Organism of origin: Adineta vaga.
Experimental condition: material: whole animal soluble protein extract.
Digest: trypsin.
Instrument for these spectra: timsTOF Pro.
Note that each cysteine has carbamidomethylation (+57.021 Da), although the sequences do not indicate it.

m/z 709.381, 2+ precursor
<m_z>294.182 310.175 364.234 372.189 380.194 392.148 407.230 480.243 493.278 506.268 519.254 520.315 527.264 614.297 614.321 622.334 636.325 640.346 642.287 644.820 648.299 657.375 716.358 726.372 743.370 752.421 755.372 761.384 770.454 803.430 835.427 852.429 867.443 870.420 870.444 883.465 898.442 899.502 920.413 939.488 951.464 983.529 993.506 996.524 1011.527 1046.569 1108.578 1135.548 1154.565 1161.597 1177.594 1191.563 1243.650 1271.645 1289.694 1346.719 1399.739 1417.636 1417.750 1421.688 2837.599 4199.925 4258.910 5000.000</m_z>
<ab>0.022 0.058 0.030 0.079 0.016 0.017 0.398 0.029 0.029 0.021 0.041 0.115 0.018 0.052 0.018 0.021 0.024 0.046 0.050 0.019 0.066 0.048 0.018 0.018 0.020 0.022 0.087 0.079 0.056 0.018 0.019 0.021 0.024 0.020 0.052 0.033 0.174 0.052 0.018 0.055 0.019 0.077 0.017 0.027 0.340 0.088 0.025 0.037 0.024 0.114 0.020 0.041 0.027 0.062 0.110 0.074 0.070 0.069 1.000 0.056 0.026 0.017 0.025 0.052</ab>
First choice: AGKDFELHIPYK
Confidence: high
Chemical formula: C67H100N16O18; Theoretical neutral mass: 1416.7402 Da; Bonds covered: 11 of 11; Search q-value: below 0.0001
Peak identities: 310.175 is y2; 364.234 is internal LHI; 372.189 is b4; 380.194 is internal ELH; 392.148 is internal DFE; 407.230 is y3; 493.278 is internal ELHI; 506.268 is b9++; 519.254 is b5; 520.315 is y4; 527.264 is internal FELH; 636.325 is b11++; 640.346 is y5-NH3; 648.299 is b6; 657.375 is y5; 743.370 is b7-H2O; 761.384 is b7; 770.454 is y6; 870.444 is a8; 898.442 is b8; 899.502 is y7; 983.529 is a9; 1011.527 is b9; 1046.569 is y8; 1108.578 is b10; 1161.597 is y9; 1243.650 is a11; 1271.645 is b11; 1289.694 is y10; 1346.719 is y11; 1417.750 is precursor